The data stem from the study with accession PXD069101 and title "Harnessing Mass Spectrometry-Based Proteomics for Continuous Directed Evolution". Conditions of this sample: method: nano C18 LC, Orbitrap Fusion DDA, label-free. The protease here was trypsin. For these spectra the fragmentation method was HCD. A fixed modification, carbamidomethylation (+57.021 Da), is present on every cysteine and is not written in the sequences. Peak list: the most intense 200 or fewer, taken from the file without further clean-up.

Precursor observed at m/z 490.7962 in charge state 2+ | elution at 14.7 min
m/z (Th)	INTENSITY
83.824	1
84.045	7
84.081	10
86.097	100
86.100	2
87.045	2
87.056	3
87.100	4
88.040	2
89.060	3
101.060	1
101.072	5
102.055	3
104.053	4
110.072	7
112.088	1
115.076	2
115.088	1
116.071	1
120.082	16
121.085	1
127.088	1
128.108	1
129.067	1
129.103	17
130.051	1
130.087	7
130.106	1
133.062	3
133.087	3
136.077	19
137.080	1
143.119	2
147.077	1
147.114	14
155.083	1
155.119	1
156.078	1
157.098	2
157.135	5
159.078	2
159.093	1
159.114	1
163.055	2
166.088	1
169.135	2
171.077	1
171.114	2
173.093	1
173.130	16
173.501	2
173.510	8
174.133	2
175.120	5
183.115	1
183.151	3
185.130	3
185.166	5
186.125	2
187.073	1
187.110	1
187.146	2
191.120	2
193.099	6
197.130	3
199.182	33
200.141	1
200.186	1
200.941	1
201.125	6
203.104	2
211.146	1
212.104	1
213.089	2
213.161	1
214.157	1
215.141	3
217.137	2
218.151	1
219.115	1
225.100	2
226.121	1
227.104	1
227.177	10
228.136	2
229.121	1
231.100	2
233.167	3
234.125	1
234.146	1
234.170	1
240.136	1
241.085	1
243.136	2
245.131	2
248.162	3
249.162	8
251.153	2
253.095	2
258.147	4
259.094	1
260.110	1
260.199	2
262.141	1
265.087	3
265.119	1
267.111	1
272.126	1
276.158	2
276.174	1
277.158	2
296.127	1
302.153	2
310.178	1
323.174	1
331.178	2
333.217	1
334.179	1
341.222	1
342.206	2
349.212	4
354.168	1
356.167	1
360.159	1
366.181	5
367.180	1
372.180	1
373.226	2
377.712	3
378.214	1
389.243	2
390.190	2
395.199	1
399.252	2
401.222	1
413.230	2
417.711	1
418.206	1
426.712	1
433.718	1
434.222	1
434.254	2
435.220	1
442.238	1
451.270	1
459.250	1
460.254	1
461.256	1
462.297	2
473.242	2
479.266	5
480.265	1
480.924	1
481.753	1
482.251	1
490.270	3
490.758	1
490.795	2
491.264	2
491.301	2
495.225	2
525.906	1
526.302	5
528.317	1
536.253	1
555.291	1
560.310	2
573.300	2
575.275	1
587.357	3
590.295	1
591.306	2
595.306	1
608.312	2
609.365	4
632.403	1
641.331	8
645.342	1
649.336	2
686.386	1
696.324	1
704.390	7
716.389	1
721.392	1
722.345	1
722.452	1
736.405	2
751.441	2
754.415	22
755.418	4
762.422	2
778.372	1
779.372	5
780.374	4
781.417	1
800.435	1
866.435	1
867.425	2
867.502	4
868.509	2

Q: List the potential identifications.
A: LLIDHLEK
Est. probability: 99%

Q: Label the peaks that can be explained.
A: imm. E-H2O at 84.045; imm. K-NH3 at 84.081; imm. L/I at 86.097; imm. D at 88.040; imm. E at 102.055; imm. H at 110.072; y1-H2O at 129.103; y1-NH3 at 130.087; y1-H2O iso1 at 130.106; y1 at 147.114; a2 at 199.182; a2 iso1 at 200.186; int ID-CO at 201.125; int LE-CO at 215.141; int DH-CO at 225.100; b2 at 227.177; int ID at 229.121; int LE at 243.136; int HL at 251.153; int DH at 253.095; y2-H2O at 258.147; y2 at 276.158; int LID at 342.206; int IDH at 366.181; y6 2+ at 377.712; y6 2+ iso1 at 378.214; y3 at 389.243; y7 2+ at 434.254; int LIDH at 479.266; int LIDH iso1 at 480.265; precursor 2+ at 490.795; precursor 2+ iso1 at 491.301; int DHLE at 495.225; y4 at 526.302; y5 at 641.331; y6-H2O at 736.405; y6 at 754.415; y6 iso1 at 755.418; y7 at 867.502; y7 iso1 at 868.509

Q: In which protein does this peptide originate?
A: Phosphatidylinositol-3-phosphatase SAC1 (SAC1, P32368), residues 351 to 358.